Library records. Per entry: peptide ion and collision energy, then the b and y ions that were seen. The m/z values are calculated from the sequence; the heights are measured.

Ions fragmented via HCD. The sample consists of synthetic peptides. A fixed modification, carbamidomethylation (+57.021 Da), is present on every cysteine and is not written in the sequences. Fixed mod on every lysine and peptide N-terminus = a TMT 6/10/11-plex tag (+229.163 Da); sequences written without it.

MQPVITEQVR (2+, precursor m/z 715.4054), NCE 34
175.119|32 = y(1)
361.211|55 = b(1)
402.246|22 = y(3)
489.269|74 = b(2)
531.289|2 = y(4)
632.336|9 = y(5)
685.390|29 = b(4)
745.420|11 = y(6)
798.474|31 = b(5)
844.489|6 = y(7)
899.522|12 = b(6)
941.541|100 = y(8)
1028.565|22 = b(7)
1069.600|41 = y(9)
1156.623|16 = b(8)
1255.692|12 = b(9)

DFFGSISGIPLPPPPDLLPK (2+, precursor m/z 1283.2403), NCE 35
345.197|8 = b(1)
376.276|6 = y(1)
473.328|94 = y(2)
492.266|10 = b(2)
586.413|11 = y(3)
639.334|11 = b(3)
696.355|8 = b(4)
699.497|19 = y(4)
783.387|25 = b(5)
814.524|2 = y(5)
896.472|21 = b(6)
911.576|7 = y(6)
983.504|18 = b(7)
1008.629|38 = y(7)
1040.525|68 = b(8)
1105.682|37 = y(8)
1153.609|99 = b(9)
1202.735|100 = y(9)
1250.662|10 = b(10)
1315.819|2 = y(10)
1363.746|40 = b(11)
1412.871|19 = y(11)
1460.799|3 = b(12)
1582.977|1 = y(13)
1670.009|2 = y(14)

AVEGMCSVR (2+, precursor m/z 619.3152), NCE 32
175.119|100 = y(1)
274.187|12 = y(2)
301.207|60 = b(1)
361.219|7 = y(3)
400.276|31 = b(2)
521.250|6 = y(4)
529.318|45 = b(3)
586.340|43 = b(4)
652.291|5 = y(5)
709.312|52 = y(6)
717.380|48 = b(5)
838.355|36 = y(7)
877.411|27 = b(6)
937.423|48 = y(8)
964.443|47 = b(7)
1063.511|28 = b(8)